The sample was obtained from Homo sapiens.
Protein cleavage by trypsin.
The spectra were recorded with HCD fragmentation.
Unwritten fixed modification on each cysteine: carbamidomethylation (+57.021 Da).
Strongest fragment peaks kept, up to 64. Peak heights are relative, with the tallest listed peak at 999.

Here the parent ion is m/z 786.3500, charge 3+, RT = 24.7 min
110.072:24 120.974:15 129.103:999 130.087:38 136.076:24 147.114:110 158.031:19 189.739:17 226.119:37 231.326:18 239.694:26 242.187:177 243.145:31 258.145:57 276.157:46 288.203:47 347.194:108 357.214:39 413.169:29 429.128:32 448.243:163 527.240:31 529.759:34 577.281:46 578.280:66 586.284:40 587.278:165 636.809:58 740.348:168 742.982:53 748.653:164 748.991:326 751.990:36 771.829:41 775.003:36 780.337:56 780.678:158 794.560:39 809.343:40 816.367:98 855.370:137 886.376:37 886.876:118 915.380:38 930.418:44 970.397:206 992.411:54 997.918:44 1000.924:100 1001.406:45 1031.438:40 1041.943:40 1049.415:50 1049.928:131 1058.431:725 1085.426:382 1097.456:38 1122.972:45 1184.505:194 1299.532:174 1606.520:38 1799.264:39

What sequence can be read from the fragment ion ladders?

Precursor at m/z 786.3500 and 3+, hence neutral mass 2356.028 Da.

y ions: C-terminus first, starting mass water plus a proton (19.018):
y1 147.114: +128.096 = K
y2 276.157: +129.043 = E
y3 347.194: +71.037 = A
y4 448.243: +101.049 = T
y5 577.281: +129.038 = E
y6 740.348: +163.067 = Y
y7 855.370: +115.022 = D
y8 970.397: +115.027 = D
y9 1085.426: +115.029 = D
y10 1184.505: +99.079 = V
y11 1299.532: +115.027 = D
Mass difference, last y ion to MH+: 1057.50 = an unread stretch

b ions: N-terminus first, starting mass one proton (1.007):
b2 242.187: +241.180 = a gap consistent with K + L/I
b3 357.214: +115.027 = D
b5 586.284: +229.070 = a gap consistent with D + N
b7 816.367: +230.083 = a gap consistent with E + T
b8 930.418: +114.051 = N

b 930.418 plus y 1299.532 differs from the neutral mass plus two protons by 128.09 = K

What the steps support is <241.180>D<229.070><230.083>NKDVDDDYETAEK; they leave the rest open.

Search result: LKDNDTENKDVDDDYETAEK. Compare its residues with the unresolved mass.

241.180: LK, 241.179 by calculation
229.070: ND, 229.070 by calculation
230.083: TE, 230.090 by calculation
Peptide mass: 2356.019 Da (calculated).

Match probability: 0.99
Ion assignments: 129.103 y1-H2O | 130.087 y1-NH3 | 136.076 Y immonium | 147.114 y1 | 242.187 b2 | 243.145 NK internal | 258.145 y2-H2O | 276.157 y2 | 347.194 y3 | 357.214 b3 | 448.243 y4 | 529.759 b9^2+ | 577.281 y5 | 586.284 b5 | 587.278 b10^2+ | 636.809 b11^2+ | 740.348 y6 | 748.653 y19^3+ | 748.991 y19^3+ isotope | 780.337 parent-H2O^3+ | 780.678 parent-NH3^3+ | 809.343 b14^2+ | 816.367 b7 | 855.370 y7 | 886.376 y15^2+ | 930.418 b8 | 970.397 y8 | 992.411 y17-NH3^2+ | 1000.924 y17^2+ | 1049.415 y18-H2O^2+ | 1049.928 y18-NH3^2+ | 1058.431 y18^2+ | 1085.426 y9 | 1097.456 b19-NH3^2+ | 1184.505 y10 | 1299.532 y11